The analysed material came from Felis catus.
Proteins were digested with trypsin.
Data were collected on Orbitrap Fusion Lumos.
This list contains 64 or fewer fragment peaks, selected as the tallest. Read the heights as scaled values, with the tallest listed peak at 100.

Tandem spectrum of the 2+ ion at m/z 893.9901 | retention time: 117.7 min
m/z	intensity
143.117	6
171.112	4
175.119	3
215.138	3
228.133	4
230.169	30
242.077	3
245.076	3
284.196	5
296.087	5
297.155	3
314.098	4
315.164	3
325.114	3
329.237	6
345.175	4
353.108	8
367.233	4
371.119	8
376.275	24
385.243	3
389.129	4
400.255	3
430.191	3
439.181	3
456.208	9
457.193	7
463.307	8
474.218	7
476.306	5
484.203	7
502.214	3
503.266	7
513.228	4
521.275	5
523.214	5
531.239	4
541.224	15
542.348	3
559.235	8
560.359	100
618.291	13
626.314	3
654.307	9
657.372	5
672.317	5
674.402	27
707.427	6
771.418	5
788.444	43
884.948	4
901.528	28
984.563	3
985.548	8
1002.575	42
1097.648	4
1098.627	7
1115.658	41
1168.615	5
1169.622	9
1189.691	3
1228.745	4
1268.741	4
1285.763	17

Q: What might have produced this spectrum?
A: EDSGIGILTLNNPSK(+229.16)
Estimated probability: 0.99

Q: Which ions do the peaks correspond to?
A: int GI-28 at 143.117; int GI at 171.112; int LT at 215.138; int LN at 228.133; intact tag at 230.169; b2 at 245.076; int IGI at 284.196; b3-18 at 314.098; int SGIG at 315.164; b4-18 at 371.119; y1 at 376.275; int GILT at 385.243; b4 at 389.129; y2 at 463.307; a5 at 474.218; b5-18 at 484.203; b5 at 502.214; a6 at 531.239; b6-18 at 541.224; y3-18 at 542.348; b6 at 559.235; y3 at 560.359; b7-18 at 654.307; y4-17 at 657.372; b7 at 672.317; y4 at 674.402; y5-17 at 771.418; y5 at 788.444; y6 at 901.528; y7-18 at 984.563; y7-17 at 985.548; y7 at 1002.575; y8-18 at 1097.648; y8-17 at 1098.627; y8 at 1115.658; y9 at 1228.745; y10-17 at 1268.741; y10 at 1285.763

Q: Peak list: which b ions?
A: b2, b4, b5, b6 and b7.

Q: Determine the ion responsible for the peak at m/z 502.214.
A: At m/z 502.214 the ion is b5, which denotes the first 5 residues (EDSGI), charge 1+.